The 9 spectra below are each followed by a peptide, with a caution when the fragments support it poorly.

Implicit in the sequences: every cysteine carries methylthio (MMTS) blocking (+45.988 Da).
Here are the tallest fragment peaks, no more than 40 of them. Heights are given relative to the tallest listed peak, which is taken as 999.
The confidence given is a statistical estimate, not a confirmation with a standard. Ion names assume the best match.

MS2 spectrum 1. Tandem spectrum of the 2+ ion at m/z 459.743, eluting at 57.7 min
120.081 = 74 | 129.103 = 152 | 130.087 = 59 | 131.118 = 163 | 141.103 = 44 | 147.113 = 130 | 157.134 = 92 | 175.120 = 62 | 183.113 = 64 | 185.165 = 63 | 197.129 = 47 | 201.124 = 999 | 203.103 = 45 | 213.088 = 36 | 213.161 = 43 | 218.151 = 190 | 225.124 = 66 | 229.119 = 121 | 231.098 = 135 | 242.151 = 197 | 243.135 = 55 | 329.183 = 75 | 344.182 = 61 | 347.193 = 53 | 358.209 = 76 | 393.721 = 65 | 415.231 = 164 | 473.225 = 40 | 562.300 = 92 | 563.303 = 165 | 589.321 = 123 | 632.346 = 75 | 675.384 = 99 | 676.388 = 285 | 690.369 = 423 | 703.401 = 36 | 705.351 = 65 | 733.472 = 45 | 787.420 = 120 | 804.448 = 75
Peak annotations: 147.113 y1+ +K; 218.151 y2+ +A; 347.193 y3+ +E; 589.321 y5+ +EL; 690.369 y6+ +T; 229.119 b2+ +DL; 129.103 y1-H2O+; 130.087 y1-NH3+; 329.183 y3-H2O+; 393.721 y7-NH3++; 201.124 a2+; 203.103 internal TE-CO; 213.088 internal TE-H2O; 225.124 internal EL-H2O; 231.098 internal TE; 243.135 internal EL; 344.182 internal LTE; 473.225 internal TELE
Candidates:
#1 DLTELEAK, probability 90%

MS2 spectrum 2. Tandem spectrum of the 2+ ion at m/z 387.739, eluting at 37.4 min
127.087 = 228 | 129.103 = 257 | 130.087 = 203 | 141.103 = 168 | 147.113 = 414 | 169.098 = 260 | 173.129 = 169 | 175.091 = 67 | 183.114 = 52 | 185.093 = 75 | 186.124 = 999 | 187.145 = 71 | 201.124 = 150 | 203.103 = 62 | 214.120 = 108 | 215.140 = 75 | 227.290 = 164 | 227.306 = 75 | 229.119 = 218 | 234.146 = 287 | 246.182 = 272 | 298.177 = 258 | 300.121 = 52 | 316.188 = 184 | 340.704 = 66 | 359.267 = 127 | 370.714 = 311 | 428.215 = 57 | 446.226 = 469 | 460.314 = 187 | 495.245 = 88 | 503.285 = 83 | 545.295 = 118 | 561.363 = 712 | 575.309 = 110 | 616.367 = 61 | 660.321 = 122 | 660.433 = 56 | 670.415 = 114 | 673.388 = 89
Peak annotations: 147.113 y1+ +K; 246.182 y2+ +V; 359.267 y3+ +L; 460.314 y4+ +T; 561.363 y5+ +T; 660.433 y6+ +V; 214.120 b2+ +NV; 129.103 y1-H2O+; 130.087 y1-NH3+; 186.124 a2+; 173.129 internal VT-CO; 183.114 internal VT-H2O; 185.093 internal TT-H2O; 187.145 internal TL-CO; 201.124 internal VT; 203.103 internal TT; 215.140 internal TL; 298.177 internal TTL-H2O; 316.188 internal TTL
Candidates:
#1 NVTTLVK, probability 95%

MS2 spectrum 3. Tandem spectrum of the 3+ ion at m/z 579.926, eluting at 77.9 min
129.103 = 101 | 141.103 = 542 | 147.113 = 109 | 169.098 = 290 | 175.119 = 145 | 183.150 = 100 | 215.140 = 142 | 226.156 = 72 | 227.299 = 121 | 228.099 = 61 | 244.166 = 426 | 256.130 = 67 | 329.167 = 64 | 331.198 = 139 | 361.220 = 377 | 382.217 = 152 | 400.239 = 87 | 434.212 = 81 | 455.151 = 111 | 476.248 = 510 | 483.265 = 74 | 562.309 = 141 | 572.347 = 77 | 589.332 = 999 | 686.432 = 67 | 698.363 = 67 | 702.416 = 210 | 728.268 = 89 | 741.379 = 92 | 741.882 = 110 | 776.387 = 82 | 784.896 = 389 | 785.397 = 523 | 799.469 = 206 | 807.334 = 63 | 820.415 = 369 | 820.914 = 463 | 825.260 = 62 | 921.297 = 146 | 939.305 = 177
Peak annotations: -
Candidates: unassigned

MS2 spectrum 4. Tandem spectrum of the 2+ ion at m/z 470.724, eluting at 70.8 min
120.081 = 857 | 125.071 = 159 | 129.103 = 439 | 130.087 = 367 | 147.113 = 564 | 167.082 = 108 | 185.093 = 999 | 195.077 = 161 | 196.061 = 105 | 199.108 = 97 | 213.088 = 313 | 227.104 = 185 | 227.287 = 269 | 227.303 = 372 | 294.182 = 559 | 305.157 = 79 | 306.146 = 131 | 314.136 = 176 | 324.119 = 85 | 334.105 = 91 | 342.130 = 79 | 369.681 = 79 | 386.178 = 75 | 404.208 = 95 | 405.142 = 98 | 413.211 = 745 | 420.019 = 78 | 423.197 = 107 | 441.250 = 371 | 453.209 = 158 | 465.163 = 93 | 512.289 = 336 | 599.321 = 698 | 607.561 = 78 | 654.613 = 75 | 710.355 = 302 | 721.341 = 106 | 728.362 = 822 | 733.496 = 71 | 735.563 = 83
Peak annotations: 147.113 y1+ +K; 294.182 y2+ +F; 441.250 y3+ +F; 512.289 y4+ +A; 599.321 y5+ +S; 728.362 y6+ +E; 413.211 y7++ +P; 213.088 b2+ +DP; 342.130 b3+ +E; 129.103 y1-H2O+; 130.087 y1-NH3+; 710.355 y6-H2O+; 404.208 y7-H2O++; 195.077 b2-H2O+; 324.119 b3-H2O+; 185.093 a2+; 314.136 a3+; 199.108 internal PE-CO; 227.104 internal PE; 306.146 internal SAF; 120.081 imm. F
Candidates:
#1 DPESAFFK, probability 99%

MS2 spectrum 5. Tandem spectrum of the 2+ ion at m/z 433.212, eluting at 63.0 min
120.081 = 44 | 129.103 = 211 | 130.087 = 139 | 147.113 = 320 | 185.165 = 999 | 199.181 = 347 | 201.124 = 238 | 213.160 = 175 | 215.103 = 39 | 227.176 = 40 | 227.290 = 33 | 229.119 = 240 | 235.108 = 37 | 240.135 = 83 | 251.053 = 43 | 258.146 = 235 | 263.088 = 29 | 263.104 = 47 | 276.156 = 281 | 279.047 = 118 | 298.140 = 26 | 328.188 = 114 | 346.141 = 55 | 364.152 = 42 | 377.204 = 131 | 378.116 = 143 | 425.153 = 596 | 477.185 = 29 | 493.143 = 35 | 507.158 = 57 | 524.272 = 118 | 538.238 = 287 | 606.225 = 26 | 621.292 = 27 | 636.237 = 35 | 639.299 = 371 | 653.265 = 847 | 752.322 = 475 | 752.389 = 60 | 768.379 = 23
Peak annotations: 147.113 y1+ +K; 276.156 y2+ +E; 425.153 y3+ +C; 538.238 y4+ +I; 653.265 y5+ +D; 213.160 b2+ +IV; 328.188 b3+ +D; 129.103 y1-H2O+; 130.087 y1-NH3+; 258.146 y2-H2O+; 636.237 y5-NH3+; 185.165 a2+; 201.124 internal DI-CO; 215.103 internal VD; 229.119 internal DI; 251.053 internal CE-CO; 263.088 internal IC; 279.047 internal CE; 378.116 internal DIC; 477.185 internal VDIC; 507.158 internal DICE
Candidates:
#1 IVDICEK, probability 95%

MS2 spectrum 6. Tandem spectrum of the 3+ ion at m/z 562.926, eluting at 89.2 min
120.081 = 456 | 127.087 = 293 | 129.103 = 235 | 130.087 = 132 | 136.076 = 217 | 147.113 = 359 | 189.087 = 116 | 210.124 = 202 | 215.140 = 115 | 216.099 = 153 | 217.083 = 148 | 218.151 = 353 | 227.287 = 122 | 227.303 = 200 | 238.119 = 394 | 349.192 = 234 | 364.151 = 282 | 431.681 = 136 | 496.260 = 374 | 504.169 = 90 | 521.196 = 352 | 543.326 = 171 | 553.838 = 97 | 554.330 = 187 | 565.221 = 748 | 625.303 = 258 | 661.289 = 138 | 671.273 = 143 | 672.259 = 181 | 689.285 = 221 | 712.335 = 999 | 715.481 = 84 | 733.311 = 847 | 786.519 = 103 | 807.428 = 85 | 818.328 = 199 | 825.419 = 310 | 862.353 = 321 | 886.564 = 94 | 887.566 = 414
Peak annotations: -
Candidates: unidentified

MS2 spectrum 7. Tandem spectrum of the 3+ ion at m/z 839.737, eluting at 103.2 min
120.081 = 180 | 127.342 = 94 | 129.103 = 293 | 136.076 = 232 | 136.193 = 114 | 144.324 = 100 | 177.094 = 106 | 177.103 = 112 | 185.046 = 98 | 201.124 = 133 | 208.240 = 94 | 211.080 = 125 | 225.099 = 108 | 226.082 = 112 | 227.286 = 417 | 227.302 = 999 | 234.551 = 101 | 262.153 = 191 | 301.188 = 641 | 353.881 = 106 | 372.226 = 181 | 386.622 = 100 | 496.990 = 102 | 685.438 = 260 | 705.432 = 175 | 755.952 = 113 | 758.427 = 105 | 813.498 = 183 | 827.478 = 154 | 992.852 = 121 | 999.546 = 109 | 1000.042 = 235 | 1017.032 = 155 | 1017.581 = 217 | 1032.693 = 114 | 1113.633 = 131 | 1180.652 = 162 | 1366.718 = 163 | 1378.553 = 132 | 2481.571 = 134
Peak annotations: -
Candidates: unidentified

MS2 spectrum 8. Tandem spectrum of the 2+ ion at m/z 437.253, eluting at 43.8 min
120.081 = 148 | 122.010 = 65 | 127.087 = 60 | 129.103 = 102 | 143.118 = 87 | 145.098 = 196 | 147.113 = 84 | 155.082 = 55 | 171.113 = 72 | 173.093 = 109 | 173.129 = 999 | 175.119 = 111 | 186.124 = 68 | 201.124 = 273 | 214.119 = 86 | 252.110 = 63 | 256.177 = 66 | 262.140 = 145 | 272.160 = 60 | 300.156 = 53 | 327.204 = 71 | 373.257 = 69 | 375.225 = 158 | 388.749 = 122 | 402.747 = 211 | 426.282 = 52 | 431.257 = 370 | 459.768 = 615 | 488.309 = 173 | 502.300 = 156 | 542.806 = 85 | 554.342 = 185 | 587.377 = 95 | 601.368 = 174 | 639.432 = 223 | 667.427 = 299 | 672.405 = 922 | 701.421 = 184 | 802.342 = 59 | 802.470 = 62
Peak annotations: 147.113 y1+ +K; 262.140 y2+ +D; 375.225 y3+ +L; 488.309 y4+ +L; 587.377 y5+ +V; 701.421 y6+ +N; 802.470 y7+ +T; 173.093 b2+ +AT; 129.103 y1-H2O+; 155.082 b2-H2O+; 145.098 a2+
Candidates:
#1 ATNVLLDK, probability 90%

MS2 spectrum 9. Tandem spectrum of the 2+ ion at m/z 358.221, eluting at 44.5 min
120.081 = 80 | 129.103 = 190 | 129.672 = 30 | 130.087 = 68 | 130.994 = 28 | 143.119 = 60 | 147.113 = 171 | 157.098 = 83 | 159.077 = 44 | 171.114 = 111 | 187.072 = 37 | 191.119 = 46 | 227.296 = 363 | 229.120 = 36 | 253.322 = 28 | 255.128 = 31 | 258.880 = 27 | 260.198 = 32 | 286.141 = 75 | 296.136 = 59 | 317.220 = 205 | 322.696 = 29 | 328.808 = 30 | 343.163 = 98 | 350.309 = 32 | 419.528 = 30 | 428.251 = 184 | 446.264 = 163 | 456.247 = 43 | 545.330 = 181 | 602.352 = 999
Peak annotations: 147.113 y1+ +K; 260.198 y2+ +I; 317.220 y3+ +G; 446.264 y4+ +E; 545.330 y5+ +V; 602.352 y6+ +G; 171.114 b2+ +LG; 456.247 b5+ +VEG; 129.103 y1-H2O+; 130.087 y1-NH3+; 428.251 y4-H2O+; 143.119 a2+; 157.098 internal GV; 159.077 internal EG-CO; 187.072 internal EG; 229.120 internal VE; 286.141 internal GVE; 343.163 internal GVEG
Candidates:
#1 LGVEGIK, probability 98%

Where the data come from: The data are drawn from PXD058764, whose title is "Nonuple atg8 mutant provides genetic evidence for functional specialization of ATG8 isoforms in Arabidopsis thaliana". The sample material stems from Arabidopsis thaliana. Sample details: strain: Col-0; material: seedlings, 7-day-old; extract: streptavidin pull-down of biotinylated proteins, on-bead trypsin digest. The digestion used trypsin. The peptide ions were fragmented by HCD; the mass spectrometer was Orbitrap Exploris 480.